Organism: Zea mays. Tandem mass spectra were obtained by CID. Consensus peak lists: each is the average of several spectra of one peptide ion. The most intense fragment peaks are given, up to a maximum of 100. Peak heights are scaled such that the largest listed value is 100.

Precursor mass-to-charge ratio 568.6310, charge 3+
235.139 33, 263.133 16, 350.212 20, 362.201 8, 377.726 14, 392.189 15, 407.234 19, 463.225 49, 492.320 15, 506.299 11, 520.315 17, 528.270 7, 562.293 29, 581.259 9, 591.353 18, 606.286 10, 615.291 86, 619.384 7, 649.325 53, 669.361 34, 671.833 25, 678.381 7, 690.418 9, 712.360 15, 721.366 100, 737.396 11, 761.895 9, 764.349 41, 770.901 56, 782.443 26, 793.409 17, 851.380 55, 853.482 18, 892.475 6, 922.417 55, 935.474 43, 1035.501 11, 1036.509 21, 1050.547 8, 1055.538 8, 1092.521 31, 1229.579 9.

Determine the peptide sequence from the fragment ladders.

Precursor m/z = 568.6310, charge = 3+, neutral mass = 1702.871 Da.

Stepping through the y ions from the C-terminus, beginning from water plus a proton (19.018):
y(n) 392.189: +373.171 = a gap that this step does not resolve
y(n) 463.225: +71.036 = A
y(n) 562.293: +99.068 = V
y(n) 649.325: +87.032 = S
y(n) 764.349: +115.024 = D
y(n) 851.380: +87.031 = S
y(n) 922.417: +71.037 = A
y(n) 1035.501: +113.084 = L/I
y(n) 1092.521: +57.020 = G
y(n) 1229.579: +137.058 = H
Remaining mass between the last y ion and MH+: 474.30 = a gap that this step does not resolve

b series, read from the N-terminus, beginning at a proton (1.007):
b2 263.133: +262.126 = a gap consistent with V + Y
b3 362.201: +99.068 = V
b(n) 669.361: +307.160 = a gap that this step does not resolve
b(n) 782.443: +113.082 = L/I
b(n) 853.482: +71.039 = A
b(n) 1055.538: +202.056 = a gap consistent with D + S

From b 362.201, y 1229.579 and the neutral mass: 113.11 = L/I

From these steps alone: {262.126}VLHGLASDSVA{373.171}. Each L may be isoleucine.

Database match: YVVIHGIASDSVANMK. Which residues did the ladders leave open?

262.126: YV, 262.132 by calculation
373.171: NMK, 373.178 by calculation
Total: 1702.871 Da calculated, 1702.871 Da from the precursor.

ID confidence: confident
Ion assignments: 721.366: y14++, 615.291: y12++, 770.901: y15++, 922.417: y9, 851.380: y8, 649.325: y6, 463.225: y4, 764.349: y7, 669.361: b6, 235.139: a2, 1092.521: y11, 562.293: y5, 782.443: b7, 671.833: y13++, 350.212: int. VIH, 407.234: int. VIHG, 853.482: b8, 263.133: b2, 392.189: y3, 712.360: y14-H2O++, 1035.501: y10, 606.286: y12-H2O++, 1229.579: y12, 761.895: y15-H2O++, 362.201: b3, 1055.538: b10, 528.270: b10++